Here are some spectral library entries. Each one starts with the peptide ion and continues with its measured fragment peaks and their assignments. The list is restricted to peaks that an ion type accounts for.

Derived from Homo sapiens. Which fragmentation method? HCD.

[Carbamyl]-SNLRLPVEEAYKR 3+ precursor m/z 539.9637
131.04 14 b1
136.08 72 immonium Y
158.09 15 y1-NH3
175.12 100 y1
200.14 15 internal-NL-CO
227.08 8 b2-H2O
228.13 17 internal-NL
257.64 24 b4 2+
269.16 18 y4 2+
286.19 7 y2-NH3
303.21 18 y2
324.68 23 y5-H2O 2+
389.20 9 y6-H2O 2+
466.28 32 y3
497.25 12 b4-NH3
514.27 72 b4
537.31 63 y4
599.36 7 a5
610.33 20 b5-NH3
627.36 98 b5
648.35 7 y5-H2O
666.36 68 y5
687.40 16 y11 2+
744.43 24 y12 2+
777.40 17 y6-H2O
795.39 78 y6
823.47 30 b7
952.53 21 b8
991.52 7 y8
Match confidence: almost certain

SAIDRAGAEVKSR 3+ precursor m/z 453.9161
102.06 2 immonium E
131.08 44 a2
159.08 18 b2
175.12 4 y1
195.63 1 y3 2+
245.16 10 y4 2+
262.15 8 y2
272.16 1 b3
300.68 3 y5-H2O 2+
345.20 1 y6 2+
372.23 2 y3-H2O
390.25 17 y3
401.23 8 y11 3+
409.23 2 y8 2+
424.91 10 y12 3+
436.22 1 b9 2+
447.91 2 precursor-H2O 3+
478.77 2 y9-NH3 2+
487.28 10 y9 2+
489.31 9 y4
535.79 2 y10-H2O 2+
536.28 5 y10-NH3 2+
544.79 37 y10 2+
584.31 3 b12-H2O 2+
592.33 5 y11-H2O 2+
592.82 9 y11-NH3 2+
601.34 100 y11 2+
618.36 4 y5
636.85 28 y12 2+
671.35 3 b7
742.39 4 b8
746.41 2 y7
817.45 5 y8
843.44 3 a9
871.43 10 b9
Match confidence: almost certain